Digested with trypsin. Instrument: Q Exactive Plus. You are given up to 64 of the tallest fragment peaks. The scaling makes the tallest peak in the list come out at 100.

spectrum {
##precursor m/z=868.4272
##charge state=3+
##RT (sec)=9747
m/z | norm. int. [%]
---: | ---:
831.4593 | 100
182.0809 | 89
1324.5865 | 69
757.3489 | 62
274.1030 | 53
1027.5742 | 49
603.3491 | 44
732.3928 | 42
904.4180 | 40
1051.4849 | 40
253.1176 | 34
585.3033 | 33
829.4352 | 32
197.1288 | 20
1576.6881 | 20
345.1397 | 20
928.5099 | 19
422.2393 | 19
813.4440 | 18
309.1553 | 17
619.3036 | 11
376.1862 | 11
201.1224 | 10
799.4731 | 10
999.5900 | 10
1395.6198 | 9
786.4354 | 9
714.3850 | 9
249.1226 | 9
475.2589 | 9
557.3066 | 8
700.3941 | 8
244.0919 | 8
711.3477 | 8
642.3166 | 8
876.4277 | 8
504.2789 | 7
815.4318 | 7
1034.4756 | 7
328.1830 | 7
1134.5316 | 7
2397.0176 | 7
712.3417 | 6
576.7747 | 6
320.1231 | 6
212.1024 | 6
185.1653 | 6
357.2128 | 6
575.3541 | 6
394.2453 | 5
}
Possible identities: {"VEKFDLVPVPPNLYGDFFTGDAY": 0.90}
PTMs: none; Molecular formula: C125H175N25O36; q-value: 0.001; Protein match: Gelsolin (GSN, Q3SX14); Residues: 22-44; Species: Bos taurus; Measured neutral mass: 2602.260 Da; Peptide ends: one end was not made by the enzyme; Residues whose order the peaks leave open: V1-K3, P10-D21
Identified fragments:
  182.0809 y1+
  253.1176 y2+
  1576.6881 y14+
  357.2128 b3+
  504.2789 b4+
  619.3036 b5+
  732.3928 b6+
  831.4593 b7+
  928.5099 b8+
  1027.5742 b9+
  714.3850 b6-H2O+
  813.4440 b7-H2O+
  201.1224 a2+
  999.5900 a9+
  244.0919 int GDA
  274.1030 int TGD
  309.1553 int PPN
  320.1231 int GDF
  328.1830 int DLV
  345.1397 int TGDA
  376.1862 int FDL
  422.2393 int PPNL
  585.3033 int PPNLY